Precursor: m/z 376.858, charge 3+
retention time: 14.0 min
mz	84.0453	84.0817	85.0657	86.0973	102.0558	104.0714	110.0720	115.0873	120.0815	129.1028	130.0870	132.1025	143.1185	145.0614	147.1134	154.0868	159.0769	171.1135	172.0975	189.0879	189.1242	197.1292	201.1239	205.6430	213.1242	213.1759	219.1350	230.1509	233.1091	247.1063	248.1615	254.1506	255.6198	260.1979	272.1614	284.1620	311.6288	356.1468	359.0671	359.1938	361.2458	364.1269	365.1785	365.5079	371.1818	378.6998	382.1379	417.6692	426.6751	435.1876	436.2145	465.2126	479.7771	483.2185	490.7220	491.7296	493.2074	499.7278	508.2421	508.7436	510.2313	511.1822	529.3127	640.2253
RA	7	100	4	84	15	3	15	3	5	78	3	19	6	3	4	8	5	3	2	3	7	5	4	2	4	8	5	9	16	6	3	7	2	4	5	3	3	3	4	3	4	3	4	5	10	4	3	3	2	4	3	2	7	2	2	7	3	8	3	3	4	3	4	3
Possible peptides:
1. KEDHEETKL | high
Modifications: none
Chemical formula: C47H77N13O19
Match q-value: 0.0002
Source protein: Sodium-dependent phosphate transporter 1 (SLC20A1, Q8WUM9)
Residues: 279-287
Protein's organism: Homo sapiens
Marked peaks: imm E-18 (84.0453), imm K-17 (84.0817), imm L/I (86.0973), imm E (102.0558), imm H (110.0720), y1 (132.1025), a2 (230.1509), b4-17^2 (247.1063), b4^2 (255.6198), y2 (260.1979), b5-17^2 (311.6288), b3-17 (356.1468), ETK internal (359.1938), y3 (361.2458), EDH-18 internal (364.1269), prec-17^3 (371.1818), y6^2 (378.6998), EDH internal (382.1379), b7-17^2 (426.6751), b7^2 (435.1876), y7^2 (436.2145), b8-17^2 (490.7220), y8-18^2 (491.7296), b4-17 (493.2074), b4 (510.2313), EDHE internal (511.1822)

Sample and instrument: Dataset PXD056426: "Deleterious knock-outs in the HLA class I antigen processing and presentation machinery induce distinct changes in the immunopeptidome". Origin (species): Homo sapiens. The sample: strain: HAP1; material: cultured cells; extract: HLA class I immunopeptides (W6/32 immunoprecipitation). Protease digestion: not performed. Spectra were acquired by HCD fragmentation; the instrument was Q Exactive HF.